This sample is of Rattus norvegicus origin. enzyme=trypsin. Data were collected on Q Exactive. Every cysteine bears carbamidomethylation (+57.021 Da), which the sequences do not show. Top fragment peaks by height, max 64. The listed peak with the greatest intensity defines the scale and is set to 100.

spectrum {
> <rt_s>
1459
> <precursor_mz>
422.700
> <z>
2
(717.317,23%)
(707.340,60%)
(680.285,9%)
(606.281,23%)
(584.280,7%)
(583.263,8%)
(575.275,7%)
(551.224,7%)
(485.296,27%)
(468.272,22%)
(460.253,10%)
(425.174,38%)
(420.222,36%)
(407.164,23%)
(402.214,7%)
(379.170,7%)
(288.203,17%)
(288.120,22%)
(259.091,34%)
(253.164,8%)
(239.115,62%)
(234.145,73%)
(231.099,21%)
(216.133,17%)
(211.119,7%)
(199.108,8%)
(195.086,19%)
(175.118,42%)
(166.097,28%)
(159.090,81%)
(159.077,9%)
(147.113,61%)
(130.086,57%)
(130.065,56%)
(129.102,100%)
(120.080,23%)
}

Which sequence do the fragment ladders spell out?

The precursor ion at m/z 422.700 carries charge 2+, so its neutral mass is 843.385 Da.

We read the y series from the C-terminus, starting from water plus a proton (19.018):
y1 147.113: +128.095 = K
y2 234.145: +87.032 = S
y3 420.222: +186.077 = W
y5 606.281: +186.059 = possibly A + D, or E + G
y6 707.340: +101.059 = T
Final y -> MH+: 137.05 = H

b series, N-terminal end first, starting from the mass of a proton (1.007):
b2 239.115: +238.108 = possibly H + T
b4 425.174: +186.059 = possibly A + D, or E + G
Spacing between the final b ion and MH+ minus water: 401.21 = a gap (residues unknown)

Reading, N- to C-terminus: HT{186.059}WSK (unresolved stretches are given as masses).

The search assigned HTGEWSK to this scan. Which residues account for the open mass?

- GE: calculated 186.064, observed 186.059
The whole peptide comes to 843.388 Da, against 843.385 measured.

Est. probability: 99%
Peaks accounted for: 147.113 y1 | 234.145 y2 | 420.222 y3 | 606.281 y5 | 707.340 y6 | 239.115 b2 | 425.174 b4 | 129.102 y1-H2O | 130.086 y1-NH3 | 216.133 y2-H2O | 402.214 y3-H2O | 407.164 b4-H2O | 680.285 b6-H2O | 211.119 a2 | 159.077 TG internal | 288.120 TGE internal | 159.090 immonium W